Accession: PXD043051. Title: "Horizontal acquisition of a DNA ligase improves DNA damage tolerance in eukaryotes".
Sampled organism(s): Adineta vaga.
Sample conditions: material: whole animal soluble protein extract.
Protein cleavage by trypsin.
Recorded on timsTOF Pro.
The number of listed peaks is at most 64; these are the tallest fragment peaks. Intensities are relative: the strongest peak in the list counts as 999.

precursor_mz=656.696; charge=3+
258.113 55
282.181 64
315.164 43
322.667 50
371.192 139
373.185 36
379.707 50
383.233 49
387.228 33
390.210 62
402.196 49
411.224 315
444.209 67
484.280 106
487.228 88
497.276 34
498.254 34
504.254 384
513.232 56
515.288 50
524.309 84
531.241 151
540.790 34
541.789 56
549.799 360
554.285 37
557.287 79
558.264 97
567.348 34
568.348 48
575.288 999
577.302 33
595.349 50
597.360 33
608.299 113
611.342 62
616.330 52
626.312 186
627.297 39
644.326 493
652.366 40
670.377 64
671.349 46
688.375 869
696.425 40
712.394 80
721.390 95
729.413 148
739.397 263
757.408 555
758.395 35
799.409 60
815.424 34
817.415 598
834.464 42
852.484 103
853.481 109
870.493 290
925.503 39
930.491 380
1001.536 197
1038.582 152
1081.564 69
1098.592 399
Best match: LSSVQELIPALELANSQR
Chance of being right: 0.50
Alternative assignments: ISSVQELIPALELANSQR, 0.50
Mass alone cannot separate the I and L versions.
Observed mass: 1967.066 Da
Identified fragments for the leading candidate:
390.21,y3
504.25,y4
575.29,y5
688.38,y6
817.42,y7
930.49,y8
1001.54,y9
1098.59,y10
549.80,y10²⁺
387.23,b4
515.29,b5
644.33,b6
757.41,b7
870.49,b8
1038.58,b10
373.19,y3-NH3
487.23,y4-NH3
557.29,y5-H2O
558.26,y5-NH3
671.35,y6-NH3
799.41,y7-H2O
1081.56,y10-NH3
540.79,y10-H2O²⁺
497.28,b5-H2O
498.25,b5-NH3
626.31,b6-H2O
627.30,b6-NH3
739.40,b7-H2O
852.48,b8-H2O
616.33,a6
729.41,a7
282.18,int(IPA)
315.16,int(SVQ)
371.19,int(QEL)
402.20,int(SSVQ)
411.22,int(PALE)
444.21,int(SVQE)
484.28,int(QELI)
524.31,int(PALEL)
595.35,int(PALELA)
853.48,b8-H2O isotope